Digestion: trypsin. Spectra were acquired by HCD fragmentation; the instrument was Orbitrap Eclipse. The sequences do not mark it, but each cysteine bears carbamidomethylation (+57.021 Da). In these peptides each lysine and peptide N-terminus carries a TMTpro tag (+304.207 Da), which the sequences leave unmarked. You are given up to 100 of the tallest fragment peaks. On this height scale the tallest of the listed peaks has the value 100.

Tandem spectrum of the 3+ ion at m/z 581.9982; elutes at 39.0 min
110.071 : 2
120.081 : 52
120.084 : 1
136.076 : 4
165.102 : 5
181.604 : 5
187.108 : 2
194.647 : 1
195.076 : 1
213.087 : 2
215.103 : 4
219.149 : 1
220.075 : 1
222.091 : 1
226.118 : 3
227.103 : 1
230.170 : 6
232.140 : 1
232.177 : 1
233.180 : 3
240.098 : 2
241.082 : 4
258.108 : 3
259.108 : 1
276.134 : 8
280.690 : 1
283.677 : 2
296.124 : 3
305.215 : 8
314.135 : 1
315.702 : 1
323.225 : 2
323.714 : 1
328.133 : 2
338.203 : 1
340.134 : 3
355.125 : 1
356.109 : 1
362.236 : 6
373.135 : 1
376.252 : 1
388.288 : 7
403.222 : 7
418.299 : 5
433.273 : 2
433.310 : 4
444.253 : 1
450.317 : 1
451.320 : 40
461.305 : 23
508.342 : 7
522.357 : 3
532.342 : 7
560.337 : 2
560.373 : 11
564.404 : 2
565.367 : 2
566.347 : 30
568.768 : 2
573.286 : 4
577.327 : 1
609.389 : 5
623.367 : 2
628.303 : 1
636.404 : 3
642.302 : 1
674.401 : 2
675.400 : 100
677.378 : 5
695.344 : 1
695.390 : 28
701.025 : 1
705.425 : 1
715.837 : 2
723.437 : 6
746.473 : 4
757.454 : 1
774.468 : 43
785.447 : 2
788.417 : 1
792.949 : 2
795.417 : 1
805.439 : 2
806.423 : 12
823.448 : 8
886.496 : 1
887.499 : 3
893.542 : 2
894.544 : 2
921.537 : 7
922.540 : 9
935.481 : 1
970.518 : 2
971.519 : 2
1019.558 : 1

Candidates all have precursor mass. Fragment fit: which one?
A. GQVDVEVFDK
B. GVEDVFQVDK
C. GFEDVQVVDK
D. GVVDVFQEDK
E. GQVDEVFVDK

Pick D, GVVDVFQEDK. b and y ions matched in the spectrum: 4 for A, 5 for B, 4 for C, 12 for D and 4 for E.

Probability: 0.99
Assigned peaks: 451.320 (y1), 566.347 (y2), 283.677 (y2++), 695.390 (y3), 823.448 (y4), 970.518 (y5), 362.236 (b1), 461.305 (b2), 560.373 (b3), 675.400 (b4), 774.468 (b5), 921.537 (b6), 677.378 (y3-H2O), 805.439 (y4-H2O), 806.423 (y4-NH3), 403.222 (y4-H2O++), 433.310 (a2), 746.473 (a5), 893.542 (a6), 187.108 (int. VD-CO), 215.103 (int. VD), 240.098 (int. QE-H2O), 258.108 (int. QE), 276.134 (int. FQ), 355.125 (int. QED-H2O), 373.135 (int. QED), 120.081 (imm. F), 305.215 (whole tag), 894.544 (a6 isotope), 971.519 (y5 isotope)